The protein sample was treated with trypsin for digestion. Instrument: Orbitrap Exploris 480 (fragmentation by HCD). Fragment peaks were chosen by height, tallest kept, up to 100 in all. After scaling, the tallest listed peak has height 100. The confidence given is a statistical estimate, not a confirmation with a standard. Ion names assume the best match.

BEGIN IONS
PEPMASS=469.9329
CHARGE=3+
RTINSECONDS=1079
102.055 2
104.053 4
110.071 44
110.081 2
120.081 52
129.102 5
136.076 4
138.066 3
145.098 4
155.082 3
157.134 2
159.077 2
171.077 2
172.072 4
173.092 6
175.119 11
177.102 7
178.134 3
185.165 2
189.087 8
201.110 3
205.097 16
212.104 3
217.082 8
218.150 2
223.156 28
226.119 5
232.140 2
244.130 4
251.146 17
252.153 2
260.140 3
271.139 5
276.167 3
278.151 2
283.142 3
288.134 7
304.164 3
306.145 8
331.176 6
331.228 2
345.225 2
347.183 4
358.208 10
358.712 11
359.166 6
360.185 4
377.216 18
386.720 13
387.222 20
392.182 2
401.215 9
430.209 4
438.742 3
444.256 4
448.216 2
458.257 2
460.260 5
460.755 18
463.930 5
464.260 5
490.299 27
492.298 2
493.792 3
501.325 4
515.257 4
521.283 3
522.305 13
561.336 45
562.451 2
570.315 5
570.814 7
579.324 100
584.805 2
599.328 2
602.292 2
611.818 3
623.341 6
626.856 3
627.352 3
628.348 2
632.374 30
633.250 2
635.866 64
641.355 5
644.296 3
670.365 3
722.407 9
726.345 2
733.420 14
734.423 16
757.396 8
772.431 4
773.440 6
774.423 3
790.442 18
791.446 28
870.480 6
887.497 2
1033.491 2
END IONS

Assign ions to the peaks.
ion	m/z
y1 +R	175.119
y2 +G	232.140
y3 +I	345.225
y4 +R	501.325
y7 +SAD	774.423
y8^2 +L	444.256
y9^2 +V	493.792
y10^2 +G	522.305
y11^2 +N	579.324
y12^2 +L	635.866
b5	521.283
y5-NH3	599.328
y6-NH3	670.365
y7-NH3	757.396
y8-NH3	870.480
y11-H2O^2	570.315
y11-NH3^2	570.814
y12-H2O^2	626.856
y12-NH3^2	627.352
b3-H2O	347.183
a2	223.156
parent-H2O^3	463.930
parent-NH3^3	464.260
int. NGV	271.139
imm(H)	110.071

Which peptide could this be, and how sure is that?
#1 HLNGVLSADRIGR - 99%
Likely co-fragmented peptide: FGTAAITTR/2 at m/z 469.26, with b2 205.097, y2 276.167, b3 306.145, y3 377.216, b5 448.216, y4 490.299, y5 561.336, y6 632.374, y7 733.420, y8 790.442